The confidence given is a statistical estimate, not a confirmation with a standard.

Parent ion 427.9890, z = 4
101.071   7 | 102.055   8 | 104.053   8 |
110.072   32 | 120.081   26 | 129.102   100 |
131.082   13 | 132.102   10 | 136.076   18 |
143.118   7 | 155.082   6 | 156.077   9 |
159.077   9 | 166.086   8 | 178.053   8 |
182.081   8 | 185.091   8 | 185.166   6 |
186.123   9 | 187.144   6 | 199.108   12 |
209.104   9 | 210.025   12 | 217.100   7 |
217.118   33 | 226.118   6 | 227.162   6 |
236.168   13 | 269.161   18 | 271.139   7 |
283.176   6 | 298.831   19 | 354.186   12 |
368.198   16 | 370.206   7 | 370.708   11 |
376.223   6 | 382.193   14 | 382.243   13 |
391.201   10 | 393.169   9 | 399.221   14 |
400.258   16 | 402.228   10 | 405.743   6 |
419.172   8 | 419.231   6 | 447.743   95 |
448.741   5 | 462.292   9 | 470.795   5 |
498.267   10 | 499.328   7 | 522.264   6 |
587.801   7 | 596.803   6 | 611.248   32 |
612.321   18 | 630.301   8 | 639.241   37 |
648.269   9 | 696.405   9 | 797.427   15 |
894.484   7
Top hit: GTKLVGGTTPGKGGQTHL
Est. probability: 0.99
Competing matches: -
PTMs: none
Molecular formula: C73H125N23O24
Theoretical neutral mass: 1707.9268 Da
Share of listed intensity explained: 38%
Protein's organism: Homo sapiens
Measured neutral mass: 1707.927 Da
Order taken from the database: G1-T2, K3-L4, G6-T9
Peak identities:
101.071   7 (Q immonium) | 102.055   8 (n/a) | 104.053   8 (n/a) |
110.072   32 (H immonium) | 120.081   26 (n/a) | 129.102   100 (n/a) |
131.082   13 (a2) | 132.102   10 (y1) | 136.076   18 (n/a) |
143.118   7 (n/a) | 155.082   6 (n/a) | 156.077   9 (n/a) |
159.077   9 (b2) | 166.086   8 (n/a) | 178.053   8 (n/a) |
182.081   8 (n/a) | 185.091   8 (n/a) | 185.166   6 (n/a) |
186.123   9 (n/a) | 187.144   6 (n/a) | 199.108   12 (n/a) |
209.104   9 (n/a) | 210.025   12 (n/a) | 217.100   7 (n/a) |
217.118   33 (n/a) | 226.118   6 (n/a) | 227.162   6 (n/a) |
236.168   13 (n/a) | 269.161   18 (y2) | 271.139   7 (n/a) |
283.176   6 (internal PGK) | 298.831   19 (y9^3) | 354.186   12 (n/a) |
368.198   16 (n/a) | 370.206   7 (y3) | 370.708   11 (y7^2) |
376.223   6 (n/a) | 382.193   14 (n/a) | 382.243   13 (b4-H2O) |
391.201   10 (n/a) | 393.169   9 (n/a) | 399.221   14 (y8^2) |
400.258   16 (b4) | 402.228   10 (n/a) | 405.743   6 (n/a) |
419.172   8 (n/a) | 419.231   6 (n/a) | 447.743   95 (y9^2) |
448.741   5 (n/a) | 462.292   9 (n/a) | 470.795   5 (n/a) |
498.267   10 (y4) | 499.328   7 (b5) | 522.264   6 (n/a) |
587.801   7 (n/a) | 596.803   6 (y13-H2O^2) | 611.248   32 (n/a) |
612.321   18 (y6) | 630.301   8 (n/a) | 639.241   37 (n/a) |
648.269   9 (n/a) | 696.405   9 (b8-H2O) | 797.427   15 (y8) |
894.484   7 (y9)

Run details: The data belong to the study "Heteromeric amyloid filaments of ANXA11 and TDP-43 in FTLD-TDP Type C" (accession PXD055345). The sample was taken from Homo sapiens. Sample details: material: prefrontal cortex, sarkosyl-insoluble filament extract; clinical group: FTLD-TDP type C; extract: sarkosyl-insoluble, chymotrypsin digest; fraction: 2. For digestion, chymotrypsin was used. Spectra were acquired by HCD fragmentation; the instrument was Q Exactive Plus.